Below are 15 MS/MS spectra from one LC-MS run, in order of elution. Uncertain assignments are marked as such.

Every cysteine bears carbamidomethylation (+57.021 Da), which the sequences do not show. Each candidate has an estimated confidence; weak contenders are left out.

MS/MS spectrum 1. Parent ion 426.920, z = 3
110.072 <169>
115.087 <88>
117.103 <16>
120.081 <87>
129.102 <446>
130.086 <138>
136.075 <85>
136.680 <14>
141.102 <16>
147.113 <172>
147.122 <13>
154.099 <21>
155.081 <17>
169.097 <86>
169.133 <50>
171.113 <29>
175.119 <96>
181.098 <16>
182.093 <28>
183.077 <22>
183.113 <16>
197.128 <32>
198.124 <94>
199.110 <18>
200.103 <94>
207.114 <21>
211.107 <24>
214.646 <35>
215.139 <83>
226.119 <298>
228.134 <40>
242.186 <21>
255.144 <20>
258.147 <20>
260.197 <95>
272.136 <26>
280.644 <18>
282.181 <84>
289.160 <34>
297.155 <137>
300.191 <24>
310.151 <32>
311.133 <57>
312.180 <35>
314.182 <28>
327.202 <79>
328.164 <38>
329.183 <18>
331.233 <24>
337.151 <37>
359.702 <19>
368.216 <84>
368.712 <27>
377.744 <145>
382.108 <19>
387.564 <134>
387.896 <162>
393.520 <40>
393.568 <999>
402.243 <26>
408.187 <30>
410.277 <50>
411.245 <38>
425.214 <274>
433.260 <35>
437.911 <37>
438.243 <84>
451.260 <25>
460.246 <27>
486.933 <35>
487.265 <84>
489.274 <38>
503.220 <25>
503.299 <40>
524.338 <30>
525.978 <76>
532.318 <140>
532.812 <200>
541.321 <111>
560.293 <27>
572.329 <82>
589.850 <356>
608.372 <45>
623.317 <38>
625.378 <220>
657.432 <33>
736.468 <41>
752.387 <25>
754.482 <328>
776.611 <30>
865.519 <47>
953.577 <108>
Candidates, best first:
1. VPQAQPTKPALK with an M+1 precursor | very likely, 90%
Formula: C58H100N16O16 | Calculated monoisotopic mass: 1276.7503 Da | Bond coverage: 9 of 11
Peaks accounted for:
147.113: y1
260.197: y2
331.233: y3
214.646: y4 2+
657.432: y6
754.482: y7
377.744: y7 2+
953.577: y9
541.321: y10 2+
589.850: y11 2+
393.568: y11 3+
197.128: b2
129.102: y1-H2O
130.086: y1-NH3
242.186: y2-H2O
410.277: y4-H2O
736.468: y7-H2O
865.519: y8-NH3
433.260: y8-NH3 2+
532.318: y10-H2O 2+
532.812: y10-NH3 2+
169.133: a2
282.181: int. PAL
297.155: int. PQA
327.202: int. PTK
328.164: int. QAQ
425.214: int. PQAQ
608.372: int. PTKPAL
623.317: int. PQAQPT

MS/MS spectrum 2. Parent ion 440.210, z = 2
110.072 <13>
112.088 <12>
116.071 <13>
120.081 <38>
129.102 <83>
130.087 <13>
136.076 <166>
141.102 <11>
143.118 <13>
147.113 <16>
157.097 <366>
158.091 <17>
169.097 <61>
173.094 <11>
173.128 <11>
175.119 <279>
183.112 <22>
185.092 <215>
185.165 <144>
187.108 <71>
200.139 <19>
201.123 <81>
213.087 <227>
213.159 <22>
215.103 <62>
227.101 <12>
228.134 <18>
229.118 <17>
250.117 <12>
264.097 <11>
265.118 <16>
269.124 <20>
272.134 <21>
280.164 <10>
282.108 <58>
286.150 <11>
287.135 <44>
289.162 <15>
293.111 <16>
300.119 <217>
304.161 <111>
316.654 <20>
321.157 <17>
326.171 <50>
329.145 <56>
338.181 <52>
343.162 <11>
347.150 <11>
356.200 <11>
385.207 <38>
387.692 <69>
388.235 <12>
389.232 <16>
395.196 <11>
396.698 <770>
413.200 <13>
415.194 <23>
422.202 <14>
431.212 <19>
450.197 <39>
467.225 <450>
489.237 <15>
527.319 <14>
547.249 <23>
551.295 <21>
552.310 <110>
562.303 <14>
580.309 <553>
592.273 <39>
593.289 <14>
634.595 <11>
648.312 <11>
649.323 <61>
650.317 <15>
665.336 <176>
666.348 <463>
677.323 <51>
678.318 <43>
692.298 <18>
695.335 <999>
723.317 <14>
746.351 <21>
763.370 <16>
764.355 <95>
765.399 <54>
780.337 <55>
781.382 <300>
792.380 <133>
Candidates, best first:
1. SPDLYER | very likely, 90%
Formula: C38H58N10O14 | Calculated monoisotopic mass: 878.4134 Da | Bond coverage: 6 of 6
Peaks accounted for:
175.119: y1
304.161: y2
467.225: y3
580.309: y4
695.335: y5
396.698: y6 2+
185.092: b2
300.119: b3
413.200: b4
158.091: y1-NH3
286.150: y2-H2O
287.135: y2-NH3
450.197: y3-NH3
562.303: y4-H2O
677.323: y5-H2O
387.692: y6-H2O 2+
282.108: b3-H2O
395.196: b4-H2O
157.097: a2
385.207: a4
431.212: precursor-H2O 2+
201.123: int. DL-CO
213.087: int. PD
229.118: int. DL
265.118: int. YE-CO
293.111: int. YE
326.171: int. PDL
489.237: int. PDLY
112.088: imm. R-NH3
136.076: imm. Y

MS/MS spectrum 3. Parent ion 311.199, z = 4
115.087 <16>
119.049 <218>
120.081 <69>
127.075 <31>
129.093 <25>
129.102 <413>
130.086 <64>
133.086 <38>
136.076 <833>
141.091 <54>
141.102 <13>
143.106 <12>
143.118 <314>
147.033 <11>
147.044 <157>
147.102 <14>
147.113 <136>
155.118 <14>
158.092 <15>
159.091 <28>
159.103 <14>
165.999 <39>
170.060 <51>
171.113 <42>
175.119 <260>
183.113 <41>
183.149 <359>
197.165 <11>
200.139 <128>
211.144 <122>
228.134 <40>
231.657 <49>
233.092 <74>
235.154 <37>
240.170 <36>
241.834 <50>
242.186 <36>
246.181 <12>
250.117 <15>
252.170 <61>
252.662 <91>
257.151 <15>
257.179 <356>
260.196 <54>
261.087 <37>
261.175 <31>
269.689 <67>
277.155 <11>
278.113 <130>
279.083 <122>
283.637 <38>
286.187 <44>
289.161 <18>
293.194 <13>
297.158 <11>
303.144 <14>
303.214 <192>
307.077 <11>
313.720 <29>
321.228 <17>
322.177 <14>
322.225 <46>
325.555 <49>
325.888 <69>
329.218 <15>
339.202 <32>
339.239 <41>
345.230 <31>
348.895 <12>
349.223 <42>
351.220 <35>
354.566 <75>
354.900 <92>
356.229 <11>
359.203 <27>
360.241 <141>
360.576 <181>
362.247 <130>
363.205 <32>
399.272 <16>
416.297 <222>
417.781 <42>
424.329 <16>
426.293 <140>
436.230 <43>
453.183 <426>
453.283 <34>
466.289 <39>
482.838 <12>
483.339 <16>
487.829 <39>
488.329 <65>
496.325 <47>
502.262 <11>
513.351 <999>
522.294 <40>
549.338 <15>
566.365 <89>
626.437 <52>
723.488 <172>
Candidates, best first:
1. YNLKPIPLKR | near certain, 99%
Formula: C59H100N16O13 | Calculated monoisotopic mass: 1240.7656 Da | Bond coverage: 9 of 9
Peaks accounted for:
175.119: y1
303.214: y2
416.297: y3
513.351: y4
257.179: y4 2+
626.437: y5
313.720: y5 2+
723.488: y6
362.247: y6 2+
241.834: y6 3+
426.293: y7 2+
482.838: y8 2+
322.225: y8 3+
360.241: y9 3+
278.113: b2
158.092: y1-NH3
286.187: y2-NH3
399.272: y3-NH3
200.139: y3-NH3 2+
496.325: y4-NH3
417.781: y7-NH3 2+
261.087: b2-NH3
502.262: b4-NH3
250.117: a2
363.205: a3
183.149: int. PI-CO
211.144: int. PI
228.134: int. NL
242.186: int. LK
339.239: int. LKP
356.229: int. NLK
453.283: int. NLKP
136.076: imm. Y
360.576: y9 3+ isotope

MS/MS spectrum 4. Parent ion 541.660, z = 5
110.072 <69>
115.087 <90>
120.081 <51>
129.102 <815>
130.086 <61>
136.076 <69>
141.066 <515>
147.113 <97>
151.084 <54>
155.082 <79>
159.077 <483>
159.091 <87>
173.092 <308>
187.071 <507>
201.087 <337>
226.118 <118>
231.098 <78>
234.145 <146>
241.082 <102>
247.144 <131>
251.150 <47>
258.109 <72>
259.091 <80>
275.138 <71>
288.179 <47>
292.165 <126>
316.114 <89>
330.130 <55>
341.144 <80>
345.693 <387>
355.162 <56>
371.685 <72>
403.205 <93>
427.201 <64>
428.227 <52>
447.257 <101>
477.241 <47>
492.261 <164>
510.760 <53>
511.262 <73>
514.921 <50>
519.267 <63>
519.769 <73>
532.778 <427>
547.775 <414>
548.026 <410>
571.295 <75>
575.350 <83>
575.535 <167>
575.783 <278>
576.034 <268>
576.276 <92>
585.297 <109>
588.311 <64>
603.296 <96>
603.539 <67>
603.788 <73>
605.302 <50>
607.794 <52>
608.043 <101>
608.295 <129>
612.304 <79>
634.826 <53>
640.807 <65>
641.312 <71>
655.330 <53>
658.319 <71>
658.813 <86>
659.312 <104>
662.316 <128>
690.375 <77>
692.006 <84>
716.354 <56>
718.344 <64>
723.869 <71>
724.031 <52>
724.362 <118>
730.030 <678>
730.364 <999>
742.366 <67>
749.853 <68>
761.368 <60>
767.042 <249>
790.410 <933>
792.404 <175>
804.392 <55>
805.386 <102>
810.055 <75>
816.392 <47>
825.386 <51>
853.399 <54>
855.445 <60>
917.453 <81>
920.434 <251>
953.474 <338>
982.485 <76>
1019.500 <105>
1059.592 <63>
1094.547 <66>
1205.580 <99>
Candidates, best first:
1. ADAEEPQEHIHIQWVDDDKNVSK with an M+1 precursor | very likely, 90%
Formula: C116H175N33O42 | Calculated monoisotopic mass: 2702.2572 Da | Bond coverage: 14 of 22
Peaks accounted for:
147.113: y1
234.145: y2
447.257: y4
575.350: y5
288.179: y5 2+
690.375: y6
345.693: y6 2+
403.205: y7 2+
920.434: y8
1019.500: y9
1205.580: y10
603.296: y10 2+
723.869: y12 2+
792.404: y13 2+
1094.547: y18 2+
730.030: y18 3+
187.071: b2
258.109: b3
749.853: b13 2+
129.102: y1-H2O
130.086: y1-NH3
658.319: y11-H2O 2+
658.813: y11-NH3 2+
159.077: a2
316.114: int. DAE
330.130: int. AEE
355.162: int. EPQ
428.227: int. IQW
605.302: int. PQEHI
742.366: int. PQEHIH
110.072: imm. H
159.091: imm. W
659.312: y11-NH3 2+ isotope
730.364: y18 3+ isotope

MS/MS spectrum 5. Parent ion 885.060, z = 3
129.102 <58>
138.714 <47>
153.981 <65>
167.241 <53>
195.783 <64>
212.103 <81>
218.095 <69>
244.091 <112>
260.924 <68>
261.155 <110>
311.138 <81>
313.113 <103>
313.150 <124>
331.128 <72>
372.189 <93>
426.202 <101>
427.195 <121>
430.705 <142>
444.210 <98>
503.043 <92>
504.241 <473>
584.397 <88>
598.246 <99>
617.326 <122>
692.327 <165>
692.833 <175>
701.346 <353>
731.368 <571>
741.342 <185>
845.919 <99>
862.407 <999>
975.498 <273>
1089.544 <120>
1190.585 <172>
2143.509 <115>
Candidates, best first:
1. SSSSLGNATSDEDPNTNIMNINENK with an M+1 precursor | very likely, 85%
2. SSSSLGN[+0.9840]ATSDEDPNTNIMNINENK | long shot, 5%
Formula: C104H170N32O47S | Calculated monoisotopic mass: 2651.1617 Da | Bond coverage: 9 of 24
Peaks accounted for (first sequence):
261.155: y2
504.241: y4
617.326: y5
731.368: y6
862.407: y7
975.498: y8
1089.544: y9
1190.585: y10
701.346: y12 2+
129.102: y1-H2O
372.189: y3-H2O
692.833: y12-NH3 2+
244.091: b3-H2O
331.128: b4-H2O
444.210: b5-H2O
212.103: int. PN
313.150: int. PNT
427.195: int. PNTN

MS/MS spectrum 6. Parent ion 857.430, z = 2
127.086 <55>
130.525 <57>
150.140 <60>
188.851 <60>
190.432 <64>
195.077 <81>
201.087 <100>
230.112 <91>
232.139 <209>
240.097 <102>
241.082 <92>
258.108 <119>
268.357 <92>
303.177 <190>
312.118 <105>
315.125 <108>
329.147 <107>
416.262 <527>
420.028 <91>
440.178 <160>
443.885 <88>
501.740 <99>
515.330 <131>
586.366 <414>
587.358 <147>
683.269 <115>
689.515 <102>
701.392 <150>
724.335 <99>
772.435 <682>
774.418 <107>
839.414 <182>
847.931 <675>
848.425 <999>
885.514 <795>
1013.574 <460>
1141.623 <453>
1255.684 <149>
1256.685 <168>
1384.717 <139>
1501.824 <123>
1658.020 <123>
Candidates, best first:
1. QEAENQQLADAVLAGR with an M+1 precursor | very likely, 90%
Formula: C70H117N23O27 | Calculated monoisotopic mass: 1711.8489 Da | Bond coverage: 13 of 15
Peaks accounted for:
232.139: y2
303.177: y3
416.262: y4
515.330: y5
586.366: y6
701.392: y7
772.435: y8
885.514: y9
1013.574: y10
1141.623: y11
1255.684: y12
1384.717: y13
258.108: b2
329.147: b3
240.097: b2-H2O
241.082: b2-NH3
312.118: b3-NH3
440.178: b4-H2O
683.269: b6-NH3
230.112: a2
847.931: precursor-H2O 2+
848.425: precursor-NH3 2+
201.087: int. EA
1256.685: y12 isotope

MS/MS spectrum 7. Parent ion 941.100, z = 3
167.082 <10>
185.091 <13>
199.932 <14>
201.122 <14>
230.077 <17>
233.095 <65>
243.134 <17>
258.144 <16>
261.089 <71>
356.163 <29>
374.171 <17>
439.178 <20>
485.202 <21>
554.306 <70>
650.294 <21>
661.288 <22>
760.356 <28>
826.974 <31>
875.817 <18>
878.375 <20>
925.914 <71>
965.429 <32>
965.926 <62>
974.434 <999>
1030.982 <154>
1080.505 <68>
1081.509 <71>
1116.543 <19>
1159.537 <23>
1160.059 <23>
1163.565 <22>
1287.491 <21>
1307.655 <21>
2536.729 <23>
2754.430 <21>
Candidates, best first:
1. EMLESAVLPPEDMSQSGPSGSHPQGPR with an M+1 precursor | very likely, 90%
Formula: C117H186N34O43S2 | Calculated monoisotopic mass: 2819.2854 Da | Bond coverage: 9 of 26
Peaks accounted for:
554.306: y5
1163.565: y12
925.914: y18 2+
974.434: y19 2+
1030.982: y20 2+
1080.505: y21 2+
1159.537: y23 2+
261.089: b2
374.171: b3
661.288: b6
760.356: b7
965.429: y19-H2O 2+
965.926: y19-NH3 2+
356.163: b3-H2O
485.202: b4-H2O
233.095: a2
167.082: int. PS-H2O
185.091: int. PS
243.134: int. LE
258.144: int. SAV

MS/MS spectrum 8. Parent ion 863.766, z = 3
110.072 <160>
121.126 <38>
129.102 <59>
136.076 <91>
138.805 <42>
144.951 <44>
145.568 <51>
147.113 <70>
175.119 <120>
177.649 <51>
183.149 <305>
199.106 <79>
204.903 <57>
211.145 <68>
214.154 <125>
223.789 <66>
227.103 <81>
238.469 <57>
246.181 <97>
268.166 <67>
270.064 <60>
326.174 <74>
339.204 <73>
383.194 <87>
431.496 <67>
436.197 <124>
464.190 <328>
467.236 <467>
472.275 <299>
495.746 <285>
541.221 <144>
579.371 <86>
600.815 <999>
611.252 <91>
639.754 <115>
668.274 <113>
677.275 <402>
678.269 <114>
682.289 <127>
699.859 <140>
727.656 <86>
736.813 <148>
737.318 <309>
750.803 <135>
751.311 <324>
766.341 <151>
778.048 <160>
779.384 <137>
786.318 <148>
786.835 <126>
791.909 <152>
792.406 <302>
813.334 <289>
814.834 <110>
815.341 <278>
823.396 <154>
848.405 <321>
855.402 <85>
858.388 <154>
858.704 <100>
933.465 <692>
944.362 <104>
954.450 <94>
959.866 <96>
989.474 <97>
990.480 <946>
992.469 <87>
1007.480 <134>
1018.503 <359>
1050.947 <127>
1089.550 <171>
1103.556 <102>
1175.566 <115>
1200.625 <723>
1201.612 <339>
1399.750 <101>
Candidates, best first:
1. QLPPSYGTYPSPTPLGPGSTSSLER | very likely, 90%
Formula: C115H177N29O39 | Calculated monoisotopic mass: 2588.2758 Da | Bond coverage: 9 of 24
Peaks accounted for:
175.119: y1
779.384: y7
933.465: y9
467.236: y9 2+
990.480: y10
495.746: y10 2+
1103.556: y11
1200.625: y12
600.815: y12 2+
699.859: y14 2+
791.909: y16 2+
339.204: b3
1007.480: b9
989.474: b9-H2O
214.154: a2
268.166: int. PLG
383.194: int. PSPT
136.076: imm. Y

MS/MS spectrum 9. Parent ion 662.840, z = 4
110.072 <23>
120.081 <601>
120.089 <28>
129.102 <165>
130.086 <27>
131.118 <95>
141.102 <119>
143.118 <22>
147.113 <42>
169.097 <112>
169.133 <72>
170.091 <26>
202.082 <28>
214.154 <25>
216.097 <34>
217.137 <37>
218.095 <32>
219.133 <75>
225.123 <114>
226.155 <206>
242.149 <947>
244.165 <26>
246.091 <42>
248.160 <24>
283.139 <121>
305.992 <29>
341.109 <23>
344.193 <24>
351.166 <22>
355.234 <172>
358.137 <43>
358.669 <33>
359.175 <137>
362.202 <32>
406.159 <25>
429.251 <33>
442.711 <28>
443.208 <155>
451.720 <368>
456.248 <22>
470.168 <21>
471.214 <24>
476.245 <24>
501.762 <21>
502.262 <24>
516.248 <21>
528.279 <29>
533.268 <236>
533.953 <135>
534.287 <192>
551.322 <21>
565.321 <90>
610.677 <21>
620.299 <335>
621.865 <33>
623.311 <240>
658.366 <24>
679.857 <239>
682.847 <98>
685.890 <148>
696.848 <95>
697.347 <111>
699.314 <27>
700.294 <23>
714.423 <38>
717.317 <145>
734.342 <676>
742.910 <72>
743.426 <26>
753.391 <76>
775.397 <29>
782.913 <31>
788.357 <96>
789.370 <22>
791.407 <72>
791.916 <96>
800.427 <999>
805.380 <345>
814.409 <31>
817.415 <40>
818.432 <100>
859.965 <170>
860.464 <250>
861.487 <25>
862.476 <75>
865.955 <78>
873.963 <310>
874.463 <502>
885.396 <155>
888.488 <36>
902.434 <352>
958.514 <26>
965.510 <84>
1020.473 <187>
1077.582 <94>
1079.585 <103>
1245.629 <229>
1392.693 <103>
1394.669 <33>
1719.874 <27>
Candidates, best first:
1. LQIPKPLSDHLQNDFPANSGNNTK | near certain, 99%
Formula: C115H182N34O38 | Calculated monoisotopic mass: 2647.3354 Da | Bond coverage: 16 of 23
Peaks accounted for:
147.113: y1
248.160: y2
362.202: y3
476.245: y4
533.268: y5
620.299: y6
734.342: y7
805.380: y8
902.434: y9
451.720: y9 2+
242.149: b2
355.234: b3
565.321: b10 2+
621.865: b11 2+
685.890: b12 2+
742.910: b13 2+
800.427: b14 2+
533.953: b14 3+
873.963: b15 2+
129.102: y1-H2O
130.086: y1-NH3
344.193: y3-H2O
717.317: y7-NH3
358.669: y7-H2O 2+
788.357: y8-NH3
442.711: y9-H2O 2+
443.208: y9-NH3 2+
225.123: b2-NH3
791.916: b14-NH3 2+
214.154: a2
141.102: int. PA-CO
169.097: int. PA
202.082: int. NS
216.097: int. NT
226.155: int. PK
283.139: int. PAN
358.137: int. QND
110.072: imm. H
120.081: imm. F
534.287: b14 3+ isotope
874.463: b15 2+ isotope

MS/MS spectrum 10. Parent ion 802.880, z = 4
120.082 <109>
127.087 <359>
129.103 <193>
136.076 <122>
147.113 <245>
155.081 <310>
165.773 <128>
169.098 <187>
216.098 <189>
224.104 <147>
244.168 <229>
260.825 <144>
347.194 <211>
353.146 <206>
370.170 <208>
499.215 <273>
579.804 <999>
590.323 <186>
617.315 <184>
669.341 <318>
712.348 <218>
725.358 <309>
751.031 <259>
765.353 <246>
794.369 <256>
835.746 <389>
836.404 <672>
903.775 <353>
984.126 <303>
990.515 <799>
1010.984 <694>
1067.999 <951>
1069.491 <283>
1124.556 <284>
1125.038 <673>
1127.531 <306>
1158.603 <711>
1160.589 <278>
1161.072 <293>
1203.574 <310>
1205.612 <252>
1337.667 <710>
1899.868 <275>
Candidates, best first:
1. GPSQEGFVSALN[+0.9840]GDSHISEHPAENSLSLAEK | toss-up, 55%
2. GPSQ[+0.9840]EGFVSALNGDSHISEHPAENSLSLAEK | long shot, 25%
3. GPSQEGFVSALNGDSHISEHPAENSLSLAEK with an M+1 precursor | long shot, 10%
Peaks accounted for (first sequence):
147.113: y1
347.194: y3
990.515: y9
1158.603: y11
579.804: y11 2+
1010.984: y19 2+
1125.038: y21 2+
155.081: b2
370.170: b4
499.215: b5
129.103: y1-H2O
224.104: b3-H2O
353.146: b4-NH3
127.087: a2
169.098: int. PA
216.098: int. SQ
120.082: imm. F

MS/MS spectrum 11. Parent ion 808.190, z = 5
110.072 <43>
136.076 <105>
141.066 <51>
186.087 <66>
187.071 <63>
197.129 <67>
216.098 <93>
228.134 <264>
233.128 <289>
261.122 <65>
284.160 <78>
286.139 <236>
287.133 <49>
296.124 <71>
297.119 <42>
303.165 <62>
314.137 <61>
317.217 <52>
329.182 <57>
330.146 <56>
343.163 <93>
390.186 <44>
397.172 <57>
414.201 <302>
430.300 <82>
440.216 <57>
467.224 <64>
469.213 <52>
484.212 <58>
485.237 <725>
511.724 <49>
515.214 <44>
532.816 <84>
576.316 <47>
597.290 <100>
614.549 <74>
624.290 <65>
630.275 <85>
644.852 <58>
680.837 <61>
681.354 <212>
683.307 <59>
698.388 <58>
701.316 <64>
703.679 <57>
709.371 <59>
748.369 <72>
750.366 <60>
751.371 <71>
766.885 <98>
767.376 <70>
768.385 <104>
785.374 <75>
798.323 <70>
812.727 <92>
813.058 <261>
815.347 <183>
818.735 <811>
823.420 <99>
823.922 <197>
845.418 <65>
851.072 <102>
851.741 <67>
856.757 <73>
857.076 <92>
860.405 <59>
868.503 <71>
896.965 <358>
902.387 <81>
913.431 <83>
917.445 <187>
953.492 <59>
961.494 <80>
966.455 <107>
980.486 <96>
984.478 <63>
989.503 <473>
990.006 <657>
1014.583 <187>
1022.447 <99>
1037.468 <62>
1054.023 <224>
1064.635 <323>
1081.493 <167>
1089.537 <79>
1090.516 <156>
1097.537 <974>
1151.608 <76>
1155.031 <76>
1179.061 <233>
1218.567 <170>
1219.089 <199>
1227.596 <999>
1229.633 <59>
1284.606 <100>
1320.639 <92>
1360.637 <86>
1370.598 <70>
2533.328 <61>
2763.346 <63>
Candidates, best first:
1. ADVQAPVSPSETSQANPYSEGQFLDEHHSVNFHLGLK with an M+1 precursor | very likely, 85%
2. other | long shot, 15%
Formula: C177H263N49O60 | Calculated monoisotopic mass: 4034.9035 Da | Bond coverage: 21 of 36
Peaks accounted for:
317.217: y3
430.300: y4
1014.583: y9
576.316: y10 2+
644.852: y11 2+
709.371: y12 2+
766.885: y13 2+
823.420: y14 2+
896.965: y15 2+
989.503: y17 2+
1054.023: y18 2+
1097.537: y19 2+
1179.061: y20 2+
1227.596: y21 2+
818.735: y21 3+
1284.606: y22 2+
856.757: y22 3+
187.071: b2
286.139: b3
414.201: b4
485.237: b5
681.354: b7
768.385: b8
980.486: y17-H2O 2+
1218.567: y21-H2O 2+
1219.089: y21-NH3 2+
397.172: b4-NH3
467.224: b5-H2O
750.366: b8-H2O
751.371: b8-NH3
186.087: int. AN
197.129: int. PV
216.098: int. SQ
228.134: int. VQ
233.128: int. PY-CO
261.122: int. PY
284.160: int. PVS
287.133: int. SQA
296.124: int. PSE-H2O
314.137: int. PSE
343.163: int. DVQ
597.290: int. PVSPSE
630.275: int. PSETSQ
110.072: imm. H
136.076: imm. Y
823.922: y14 2+ isotope
990.006: y17 2+ isotope

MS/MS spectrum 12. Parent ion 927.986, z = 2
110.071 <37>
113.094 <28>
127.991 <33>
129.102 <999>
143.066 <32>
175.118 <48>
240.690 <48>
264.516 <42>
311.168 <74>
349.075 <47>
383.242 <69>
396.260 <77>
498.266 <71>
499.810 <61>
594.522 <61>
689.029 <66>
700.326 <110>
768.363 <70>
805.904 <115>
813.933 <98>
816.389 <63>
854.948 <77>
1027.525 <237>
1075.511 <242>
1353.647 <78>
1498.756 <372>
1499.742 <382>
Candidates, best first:
1. DLKPVNIFLDSDDHVK | very likely, 90%
Formula: C83H131N21O27 | Calculated monoisotopic mass: 1853.9523 Da | Bond coverage: 6 of 15
Peaks accounted for:
383.242: y3
498.266: y4
700.326: y6
1075.511: y9
1498.756: y13
813.933: y14 2+
129.102: y1-H2O
110.071: imm. H

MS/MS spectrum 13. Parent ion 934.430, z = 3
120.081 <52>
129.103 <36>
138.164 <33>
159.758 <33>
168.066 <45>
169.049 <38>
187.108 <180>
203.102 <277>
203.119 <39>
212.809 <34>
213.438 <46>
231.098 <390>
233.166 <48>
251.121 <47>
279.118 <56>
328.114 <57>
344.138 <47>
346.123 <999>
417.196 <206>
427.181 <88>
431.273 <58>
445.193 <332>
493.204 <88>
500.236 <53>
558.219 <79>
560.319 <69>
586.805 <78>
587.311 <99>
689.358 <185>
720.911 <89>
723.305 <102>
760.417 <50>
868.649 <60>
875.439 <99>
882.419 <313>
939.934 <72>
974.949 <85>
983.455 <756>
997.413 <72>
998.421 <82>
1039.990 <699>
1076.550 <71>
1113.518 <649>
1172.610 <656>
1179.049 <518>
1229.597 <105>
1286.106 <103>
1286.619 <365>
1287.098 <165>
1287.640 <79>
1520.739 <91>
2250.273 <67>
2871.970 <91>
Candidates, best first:
1. TEDVMFISDNESFNPSLWEEQRK | near certain, 99%
Formula: C122H181N31O43S | Calculated monoisotopic mass: 2800.2650 Da | Bond coverage: 14 of 22
Peaks accounted for:
431.273: y3
560.319: y4
689.358: y5
875.439: y6
1172.610: y9
586.805: y9 2+
1520.739: y12
882.419: y14 2+
939.934: y15 2+
983.455: y16 2+
1039.990: y17 2+
1113.518: y18 2+
1179.049: y19 2+
1286.106: y21 2+
231.098: b2
346.123: b3
445.193: b4
723.305: b6
129.103: y1-H2O
974.949: y16-NH3 2+
328.114: b3-H2O
427.181: b4-H2O
558.219: b5-H2O
203.102: a2
417.196: a4
251.121: int. MF-CO
279.118: int. MF
120.081: imm. F
587.311: y9 2+ isotope

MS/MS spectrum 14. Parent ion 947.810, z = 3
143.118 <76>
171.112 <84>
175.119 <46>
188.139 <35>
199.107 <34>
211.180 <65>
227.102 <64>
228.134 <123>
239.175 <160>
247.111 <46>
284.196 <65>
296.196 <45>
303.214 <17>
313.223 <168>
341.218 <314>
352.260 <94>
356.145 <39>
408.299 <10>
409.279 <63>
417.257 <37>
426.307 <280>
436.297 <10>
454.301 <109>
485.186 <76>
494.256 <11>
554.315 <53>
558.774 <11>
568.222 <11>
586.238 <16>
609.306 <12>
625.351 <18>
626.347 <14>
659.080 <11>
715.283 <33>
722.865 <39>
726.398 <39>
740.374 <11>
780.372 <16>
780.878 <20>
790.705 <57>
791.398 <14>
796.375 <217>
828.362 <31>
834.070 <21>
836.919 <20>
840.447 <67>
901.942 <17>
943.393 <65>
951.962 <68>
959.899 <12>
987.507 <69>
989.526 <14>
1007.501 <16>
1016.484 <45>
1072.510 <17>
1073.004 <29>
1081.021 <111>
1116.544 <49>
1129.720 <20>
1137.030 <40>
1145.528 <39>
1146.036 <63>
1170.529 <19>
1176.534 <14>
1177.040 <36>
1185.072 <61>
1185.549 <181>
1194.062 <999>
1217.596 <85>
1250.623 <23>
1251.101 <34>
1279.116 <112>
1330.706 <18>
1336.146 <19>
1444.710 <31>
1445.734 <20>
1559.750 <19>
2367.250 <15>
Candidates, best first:
1. GLLGLPEEETELDNLTEFNTAHNKR with an M+1 precursor | very likely, 90%
Formula: C122H194N34O44 | Calculated monoisotopic mass: 2839.3988 Da | Bond coverage: 21 of 24
Peaks accounted for:
175.119: y1
303.214: y2
417.257: y3
554.315: y4
625.351: y5
726.398: y6
840.447: y7
987.507: y8
494.256: y8 2+
1116.544: y9
558.774: y9 2+
1217.596: y10
609.306: y10 2+
1444.710: y12
722.865: y12 2+
1559.750: y13
780.372: y13 2+
836.919: y14 2+
951.962: y16 2+
1016.484: y17 2+
1081.021: y18 2+
1145.528: y19 2+
1194.062: y20 2+
1279.116: y22 2+
171.112: b2
284.196: b3
341.218: b4
454.301: b5
1072.510: y18-NH3 2+
1137.030: y19-NH3 2+
1185.549: y20-NH3 2+
436.297: b5-H2O
143.118: a2
313.223: a4
426.307: a5
199.107: int. PE-CO
227.102: int. PE
228.134: int. NL
356.145: int. PEE
485.186: int. PEEE
586.238: int. PEEET
780.878: y13 2+ isotope
1073.004: y18-NH3 2+ isotope
1146.036: y19 2+ isotope

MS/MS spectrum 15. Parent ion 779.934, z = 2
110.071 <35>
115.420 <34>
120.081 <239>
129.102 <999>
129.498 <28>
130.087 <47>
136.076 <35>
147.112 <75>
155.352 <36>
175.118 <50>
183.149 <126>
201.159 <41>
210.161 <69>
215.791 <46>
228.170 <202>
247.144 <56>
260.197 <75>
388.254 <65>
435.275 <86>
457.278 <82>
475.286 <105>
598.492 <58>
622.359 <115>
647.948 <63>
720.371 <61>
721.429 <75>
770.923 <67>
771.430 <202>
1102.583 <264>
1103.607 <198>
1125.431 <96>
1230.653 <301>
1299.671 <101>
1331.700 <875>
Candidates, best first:
1. KVTGASFFVFSGALK | near certain, 99%
Formula: C75H115N17O19 | Calculated monoisotopic mass: 1557.8555 Da | Bond coverage: 9 of 14
Peaks accounted for:
147.112: y1
260.197: y2
388.254: y4
475.286: y5
622.359: y6
721.429: y7
1102.583: y10
1230.653: y12
1331.700: y13
228.170: b2
457.278: b5
1299.671: b13
129.102: y1-H2O
130.087: y1-NH3
210.161: b2-H2O
770.923: precursor-H2O 2+
771.430: precursor-NH3 2+
247.144: int. FV
120.081: imm. F

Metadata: Source species: Homo sapiens. Digestion enzyme: trypsin. Dissociation method: HCD.